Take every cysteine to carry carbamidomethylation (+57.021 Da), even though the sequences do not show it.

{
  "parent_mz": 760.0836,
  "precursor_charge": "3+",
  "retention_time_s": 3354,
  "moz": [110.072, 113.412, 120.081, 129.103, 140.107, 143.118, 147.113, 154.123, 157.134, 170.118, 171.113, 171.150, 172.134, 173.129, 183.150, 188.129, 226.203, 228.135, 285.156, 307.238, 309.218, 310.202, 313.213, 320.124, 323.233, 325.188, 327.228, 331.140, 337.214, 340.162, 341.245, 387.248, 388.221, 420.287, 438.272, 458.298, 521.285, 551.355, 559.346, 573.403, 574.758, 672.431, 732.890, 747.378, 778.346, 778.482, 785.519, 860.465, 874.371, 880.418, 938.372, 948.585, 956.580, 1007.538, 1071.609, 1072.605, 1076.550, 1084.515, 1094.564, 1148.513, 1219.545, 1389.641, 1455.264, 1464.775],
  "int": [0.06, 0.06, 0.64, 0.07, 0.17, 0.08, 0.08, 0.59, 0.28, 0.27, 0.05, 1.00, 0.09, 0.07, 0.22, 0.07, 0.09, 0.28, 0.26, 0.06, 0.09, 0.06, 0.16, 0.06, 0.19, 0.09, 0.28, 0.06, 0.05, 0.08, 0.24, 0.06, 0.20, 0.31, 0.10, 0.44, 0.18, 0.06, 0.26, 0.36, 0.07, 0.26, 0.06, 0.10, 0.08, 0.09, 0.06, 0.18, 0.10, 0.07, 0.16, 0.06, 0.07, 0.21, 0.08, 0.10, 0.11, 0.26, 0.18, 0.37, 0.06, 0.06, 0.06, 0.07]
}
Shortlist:
#1 [+43.0058]-GIAVHPELFSIDNGLLTPTLK (prob. 50%)
Fragment annotation: 147.113 is y1, 458.298 is y4, 559.346 is y5, 672.431 is y6, 785.519 is y7, 956.580 is y9, 1071.609 is y10, 285.156 is b3, 521.285 is b5, 747.378 is b7, 860.465 is b8, 1007.538 is b9, 1094.564 is b10, 129.103 is y1-H2O, 1076.550 is b10-H2O, 110.072 is Imm-H, 120.081 is Imm-F, 1072.605 is y10 M+1

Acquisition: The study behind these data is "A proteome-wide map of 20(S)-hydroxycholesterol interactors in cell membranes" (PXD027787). The sample derives from Mus musculus. Enzyme used for proteolysis: trypsin. For these spectra the fragmentation method was HCD.